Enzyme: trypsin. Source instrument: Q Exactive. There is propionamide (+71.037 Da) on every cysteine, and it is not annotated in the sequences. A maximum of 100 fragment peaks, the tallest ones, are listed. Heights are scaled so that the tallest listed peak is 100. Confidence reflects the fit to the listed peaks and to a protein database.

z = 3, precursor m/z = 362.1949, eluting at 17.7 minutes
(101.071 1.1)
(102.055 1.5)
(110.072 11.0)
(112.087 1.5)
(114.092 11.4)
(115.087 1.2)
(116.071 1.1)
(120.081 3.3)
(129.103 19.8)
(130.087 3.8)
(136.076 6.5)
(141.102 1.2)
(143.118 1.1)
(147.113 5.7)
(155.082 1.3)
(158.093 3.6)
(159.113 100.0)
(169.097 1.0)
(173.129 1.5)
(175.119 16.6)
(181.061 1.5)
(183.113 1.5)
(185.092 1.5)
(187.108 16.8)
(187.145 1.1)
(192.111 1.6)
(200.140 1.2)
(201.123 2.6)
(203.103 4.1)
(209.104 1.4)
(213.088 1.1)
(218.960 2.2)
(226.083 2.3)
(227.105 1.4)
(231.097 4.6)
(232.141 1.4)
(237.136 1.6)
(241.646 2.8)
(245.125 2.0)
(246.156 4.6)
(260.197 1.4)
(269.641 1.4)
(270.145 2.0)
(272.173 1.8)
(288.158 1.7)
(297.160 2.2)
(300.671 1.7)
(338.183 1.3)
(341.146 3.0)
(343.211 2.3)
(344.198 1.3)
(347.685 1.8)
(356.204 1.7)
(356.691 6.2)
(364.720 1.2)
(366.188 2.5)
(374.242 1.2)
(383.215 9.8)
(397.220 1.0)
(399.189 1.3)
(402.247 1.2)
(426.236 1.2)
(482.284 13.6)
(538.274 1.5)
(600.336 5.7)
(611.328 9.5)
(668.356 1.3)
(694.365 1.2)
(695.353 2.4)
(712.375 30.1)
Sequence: SVSVTEVHAR
Estimated confidence: fairly confident, 90%
Formula: C45H77N15O16
Precursor neutral mass: 1083.563 Da
Ion assignments: y1 (175.119), y2 (246.156), y3 (383.215), y3^2 (192.111), y4 (482.284), y4^2 (241.646), y5 (611.328), y6 (712.375), y6^2 (356.691), b2 (187.108), y1-NH3 (158.093), y3-NH3 (366.188), y5-H2O^2 (297.160), y6-H2O (694.365), y6-NH3 (695.353), y6-H2O^2 (347.685), y7-H2O^2 (397.220), b2-H2O (169.097), a2 (159.113), VT-CO internal (173.129), VT-H2O internal (183.113), VT internal (201.123), TE-CO internal (203.103), HA internal (209.104), TE-H2O internal (213.088), TE internal (231.097), VH internal (237.136), SVT-H2O internal (270.145), SVT internal (288.158), imm E (102.055), imm H (110.072), imm R-NH3 (112.087)